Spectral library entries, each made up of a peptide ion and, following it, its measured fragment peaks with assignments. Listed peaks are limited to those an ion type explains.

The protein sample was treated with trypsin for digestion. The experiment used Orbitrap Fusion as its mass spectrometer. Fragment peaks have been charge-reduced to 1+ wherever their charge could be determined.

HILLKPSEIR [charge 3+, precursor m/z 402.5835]
BEGIN PEAKS
mz[110.072]=628 (immonium H)
mz[175.119]=275 (y1)
mz[223.156]=332 (a2)
mz[251.149]=263 (b2)
mz[288.202]=167 (y2)
mz[346.224]=326 (b3-H2O)
mz[364.236]=197 (b3)
mz[365.222]=139 (y6(2+))
mz[417.246]=55 (y3)
mz[477.321]=74 (b4)
mz[504.278]=415 (y4)
mz[601.330]=1000 (y5)
END PEAKS
Certainty: very high, 99%

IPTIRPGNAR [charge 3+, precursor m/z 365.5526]
BEGIN PEAKS
mz[112.087]=25 (immonium R-NH3)
mz[157.109]=11 (y1-H2O)
mz[158.092]=43 (y1-NH3)
mz[171.113]=81 (int(PT-CO))
mz[175.119]=166 (y1)
mz[181.097]=23 (int(PT-H2O))
mz[183.148]=30 (a2)
mz[187.144]=57 (int(TI-CO))
mz[197.128]=36 (int(TI-H2O))
mz[199.107]=48 (int(PT))
mz[211.144]=25 (b2)
mz[215.139]=27 (int(TI))
mz[246.156]=11 (y2)
mz[335.692]=20 (y6(2+))
mz[371.240]=17 (int(TIR))
mz[433.752]=22 (y8-H2O(2+))
mz[434.245]=18 (y8-NH3(2+))
mz[482.280]=49 (y9-H2O(2+))
mz[514.273]=167 (y5)
mz[653.344]=30 (y6-NH3)
mz[766.430]=22 (y7-NH3)
mz[783.459]=175 (y7)
mz[867.473]=26 (y8-NH3)
mz[884.505]=770 (y8)
mz[964.539]=84 (y9-NH3)
mz[981.558]=1000 (y9)
END PEAKS
Certainty: very high, 99%